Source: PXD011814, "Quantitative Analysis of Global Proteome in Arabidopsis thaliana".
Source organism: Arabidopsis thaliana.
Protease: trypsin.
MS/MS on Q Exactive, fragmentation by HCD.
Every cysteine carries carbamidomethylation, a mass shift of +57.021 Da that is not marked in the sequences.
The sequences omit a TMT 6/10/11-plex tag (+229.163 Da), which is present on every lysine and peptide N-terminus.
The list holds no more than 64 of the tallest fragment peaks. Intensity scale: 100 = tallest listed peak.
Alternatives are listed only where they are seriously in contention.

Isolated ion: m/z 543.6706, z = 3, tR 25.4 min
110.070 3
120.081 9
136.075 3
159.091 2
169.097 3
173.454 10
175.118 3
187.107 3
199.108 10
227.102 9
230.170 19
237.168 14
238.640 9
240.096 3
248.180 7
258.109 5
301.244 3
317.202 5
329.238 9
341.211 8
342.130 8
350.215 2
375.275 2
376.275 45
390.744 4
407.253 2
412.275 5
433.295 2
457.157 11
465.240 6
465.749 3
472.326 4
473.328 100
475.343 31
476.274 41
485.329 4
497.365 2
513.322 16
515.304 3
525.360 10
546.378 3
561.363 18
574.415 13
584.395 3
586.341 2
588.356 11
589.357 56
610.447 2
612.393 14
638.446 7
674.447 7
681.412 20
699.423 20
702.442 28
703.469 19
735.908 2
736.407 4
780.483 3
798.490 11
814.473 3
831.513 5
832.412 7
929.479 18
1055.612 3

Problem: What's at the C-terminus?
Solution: Residue: lysine (K).

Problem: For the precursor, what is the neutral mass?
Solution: It is 1627.990 Da, since (m/z − 1.00728) × 3 gives that value.

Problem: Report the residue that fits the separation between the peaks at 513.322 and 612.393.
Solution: Subtraction gives 99.071, which matches the residue mass of valine (V) (99.068).

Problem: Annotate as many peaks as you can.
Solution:
376.275,y1+
475.343,y2+
699.423,b5+
681.412,b5-H2O+
230.170,tag ion
513.322,b3+
612.393,b4+
574.415,y3+
798.490,b6+
831.513,y5+
317.202,b1+
485.329,a3+
780.483,b6-H2O+
584.395,a4+
407.253,y5-H2O++

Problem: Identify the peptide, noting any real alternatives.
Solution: SPVVSVQEVVK
Assignment confidence: near certain, 99%
Other contenders: n/a
Probable co-eluting peptide: VM[+15.9949]LLPEDDPK (3+), giving y2+ 473.328, b2+ 476.274, y3+ 588.356, b3+ 589.357, b4+ 702.442, y6+ 929.479